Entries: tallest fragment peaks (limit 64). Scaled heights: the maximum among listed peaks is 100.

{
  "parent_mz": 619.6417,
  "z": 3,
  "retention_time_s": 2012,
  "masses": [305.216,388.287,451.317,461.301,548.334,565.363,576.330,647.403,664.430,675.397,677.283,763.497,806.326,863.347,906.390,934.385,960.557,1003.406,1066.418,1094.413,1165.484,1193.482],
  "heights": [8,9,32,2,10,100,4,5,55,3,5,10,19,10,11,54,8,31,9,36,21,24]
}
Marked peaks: 451.317 = y1 +K[+304.2071], 565.363 = y2 +N, 664.430 = y3 +V, 763.497 = y4 +V, 677.283 = b5, 806.326 = b6 +E, 863.347 = b7 +G, 934.385 = b8 +A, 1094.413 = b9 +C[+57.0215], 1193.482 = b10 +V, 548.334 = y2-NH3, 647.403 = y3-NH3, 906.390 = a8, 1066.418 = a9, 1165.484 = a10
Candidate: C[+57.0215]SRC[+57.0215]LEGAC[+57.0215]VVNK[+304.2071] (0.99)
Elemental formula: C68[13C]7H130N22[15N]2O24S3; Mass error: +0.3 ppm; Bond coverage: 8 of 12; Protein match: Prolow-density lipoprotein receptor-related protein 1 (LRP1, Q07954); Taxon: Homo sapiens; Order not shown by the fragments: C1-L5

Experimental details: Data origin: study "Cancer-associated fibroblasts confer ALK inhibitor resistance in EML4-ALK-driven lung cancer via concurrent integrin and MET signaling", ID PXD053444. The biological source of the sample is Homo sapiens. Experimental condition: run type: fraction series; extract: whole proteome (no phospho-enrichment); tmt channels: vehicle (DMSO) or ALK inhibitor (AL1), monoculture or coculture with fibroblasts, 4 replicates each; fraction: 08. Peptides were generated by digestion with trypsin. The measurements were made on Q Exactive.